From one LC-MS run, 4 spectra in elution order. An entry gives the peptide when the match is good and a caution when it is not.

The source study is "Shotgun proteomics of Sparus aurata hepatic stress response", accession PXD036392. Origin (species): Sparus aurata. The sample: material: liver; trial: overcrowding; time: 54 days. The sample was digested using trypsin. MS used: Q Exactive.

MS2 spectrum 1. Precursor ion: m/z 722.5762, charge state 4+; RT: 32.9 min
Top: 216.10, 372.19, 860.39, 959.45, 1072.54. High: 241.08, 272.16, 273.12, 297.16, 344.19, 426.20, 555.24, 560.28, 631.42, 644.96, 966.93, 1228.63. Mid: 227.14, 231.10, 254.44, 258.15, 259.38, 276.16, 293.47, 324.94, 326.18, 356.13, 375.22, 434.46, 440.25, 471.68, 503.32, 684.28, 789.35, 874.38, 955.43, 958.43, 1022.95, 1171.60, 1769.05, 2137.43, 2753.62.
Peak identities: 276.16 = y2, 375.22 = y3, 503.32 = y4, 631.42 = y5, 560.28 = y9++, 966.93 = y16++, 644.96 = y16+++, 272.16 = b3, 440.25 = b5, 955.43 = b9, 258.15 = y2-H2O, 874.38 = y14-NH3++, 958.43 = y16-NH3++, 1022.95 = y17-NH3++, 297.16 = internal-PAQ, 426.20 = internal-PAQE, 555.24 = internal-PAQEE, 684.28 = internal-PAQEEE
Top hit: TAVPAQEEEPAEEEEEEDEDKKVEK
Match confidence: 90%

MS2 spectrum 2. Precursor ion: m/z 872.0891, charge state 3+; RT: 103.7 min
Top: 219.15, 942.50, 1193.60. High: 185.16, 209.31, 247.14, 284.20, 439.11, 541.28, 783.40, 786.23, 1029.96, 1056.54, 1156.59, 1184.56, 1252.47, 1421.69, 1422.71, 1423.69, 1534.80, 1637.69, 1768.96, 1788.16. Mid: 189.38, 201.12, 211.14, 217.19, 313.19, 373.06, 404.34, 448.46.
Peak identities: 942.50 = y9, 1056.54 = y10, 1193.60 = y11, 1534.80 = y14, 1184.56 = y21++, 247.14 = b2, 219.15 = a2
Top hit: FVESNTSEWLDIHNPATNEVVGR
Match confidence: 90%

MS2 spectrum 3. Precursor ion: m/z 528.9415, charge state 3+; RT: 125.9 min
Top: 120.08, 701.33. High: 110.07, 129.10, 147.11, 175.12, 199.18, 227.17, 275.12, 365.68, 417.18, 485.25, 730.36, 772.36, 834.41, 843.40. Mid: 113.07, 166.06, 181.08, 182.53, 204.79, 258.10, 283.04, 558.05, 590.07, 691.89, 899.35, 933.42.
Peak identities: 175.12 = y1, 485.25 = y3, 701.33 = y5, 772.36 = y6, 843.40 = y7, 227.17 = b2, 199.18 = a2, 417.18 = internal-IGMD, 120.08 = F immonium
Top hit: IIIGMDVAASEFYR
Match confidence: 90%

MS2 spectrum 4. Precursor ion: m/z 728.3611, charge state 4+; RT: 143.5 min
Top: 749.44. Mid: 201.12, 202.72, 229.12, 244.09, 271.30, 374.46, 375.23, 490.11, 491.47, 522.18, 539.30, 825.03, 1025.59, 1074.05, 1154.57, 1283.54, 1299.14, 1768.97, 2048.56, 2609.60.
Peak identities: 539.30 = y4, 749.44 = y6, 375.23 = y6++, 1025.59 = y8, 1154.57 = y18++, 229.12 = b2, 201.12 = a2, 244.09 = internal-EN
Top hit: LDSSSIYDELRENFSEYLPLHVQR
Match confidence: 60%